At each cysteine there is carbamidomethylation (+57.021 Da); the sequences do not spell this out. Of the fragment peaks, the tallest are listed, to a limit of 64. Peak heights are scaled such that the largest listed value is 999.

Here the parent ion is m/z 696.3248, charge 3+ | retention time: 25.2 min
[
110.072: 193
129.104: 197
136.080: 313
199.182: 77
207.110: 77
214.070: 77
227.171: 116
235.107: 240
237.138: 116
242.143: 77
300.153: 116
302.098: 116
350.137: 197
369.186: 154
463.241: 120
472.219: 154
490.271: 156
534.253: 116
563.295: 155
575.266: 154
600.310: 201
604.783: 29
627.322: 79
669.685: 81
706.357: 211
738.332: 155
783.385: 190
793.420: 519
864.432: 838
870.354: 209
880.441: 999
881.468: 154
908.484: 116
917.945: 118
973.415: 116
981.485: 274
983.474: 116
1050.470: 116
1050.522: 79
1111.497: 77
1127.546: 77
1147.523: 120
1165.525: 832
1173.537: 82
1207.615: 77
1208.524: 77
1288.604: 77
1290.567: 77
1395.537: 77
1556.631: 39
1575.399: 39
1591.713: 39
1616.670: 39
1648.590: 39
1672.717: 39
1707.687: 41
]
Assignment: YADYNKDVHTPGYLSSEK (90%)
Modified residues: none | Elemental formula: C93H135N23O32 | Calculated mass: 2085.9643 Da | Intensity explained: 30% | Cleavages seen: 7 of 17 | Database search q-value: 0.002 | Neutral mass: 2085.953 Da | Order taken from the database: Y1-A2, Y4-D7, V8-H9, G12-Y13, L14-K18
Interpreted peaks:
110.072 imm. H
207.110 a2+
235.107 b2+
350.137 b3+
563.295 y5+
600.310 y11-H2O++
783.385 y7+
870.354 b7+
880.441 y8+
917.945 y16-H2O++
981.485 y9+

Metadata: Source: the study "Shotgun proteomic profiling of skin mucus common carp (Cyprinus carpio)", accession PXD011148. Taxonomy: Cyprinus carpio. Digestion: trypsin. The peptides were measured on TripleTOF 5600.